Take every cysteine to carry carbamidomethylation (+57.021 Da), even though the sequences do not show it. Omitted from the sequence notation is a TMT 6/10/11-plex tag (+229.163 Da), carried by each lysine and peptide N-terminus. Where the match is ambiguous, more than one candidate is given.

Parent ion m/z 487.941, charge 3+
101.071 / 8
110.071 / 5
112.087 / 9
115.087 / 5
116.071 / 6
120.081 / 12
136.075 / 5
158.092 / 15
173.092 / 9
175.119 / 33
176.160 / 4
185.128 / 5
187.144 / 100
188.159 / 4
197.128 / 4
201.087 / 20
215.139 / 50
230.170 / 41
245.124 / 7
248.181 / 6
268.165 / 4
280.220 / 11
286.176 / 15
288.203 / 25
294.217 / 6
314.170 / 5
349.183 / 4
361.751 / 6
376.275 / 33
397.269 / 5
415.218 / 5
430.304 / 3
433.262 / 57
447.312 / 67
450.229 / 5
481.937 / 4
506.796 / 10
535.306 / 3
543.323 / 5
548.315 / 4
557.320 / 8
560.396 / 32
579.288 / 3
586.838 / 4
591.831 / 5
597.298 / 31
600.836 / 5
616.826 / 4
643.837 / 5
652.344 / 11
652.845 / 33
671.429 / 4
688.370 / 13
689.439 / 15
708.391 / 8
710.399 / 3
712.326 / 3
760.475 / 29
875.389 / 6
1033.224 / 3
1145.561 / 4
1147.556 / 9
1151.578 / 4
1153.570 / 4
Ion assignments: 175.119 = y1, 349.183 = y3, 450.229 = y4, 597.298 = y5, 712.326 = y6, 875.389 = y7, 294.217 = b1²⁺, 433.262 = b3²⁺, 506.796 = b4²⁺, 557.320 = b5²⁺, 600.836 = b6²⁺, 158.092 = y1-NH3, 245.124 = y2-NH3, 579.288 = y5-H2O, 548.315 = b5-H2O²⁺, 591.831 = b6-H2O²⁺, 481.937 = precursor-H2O³⁺, 112.087 = imm. R-NH3, 120.081 = imm. F, 136.075 = imm. Y, 230.170 = cleaved tag
Top hit: KYDFTSSR
Probability: 99%
PTMs: only the fixed ones
Chemical formula: C60[13C]8H106N14[15N]2O19
Explained intensity: 31%
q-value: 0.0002
Taxon: Mus musculus
Measured neutral mass: 1460.801 Da

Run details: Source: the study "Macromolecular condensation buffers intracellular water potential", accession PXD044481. The sample was prepared from Mus musculus. Recorded for this sample: material: primary lung fibroblasts; tmt channels: control, hypoosmotic, hyperosmotic, low temperature, high temperature (duplicates) mixed in one run. The digesting enzyme was trypsin. Data were collected with HCD fragmentation on Q Exactive.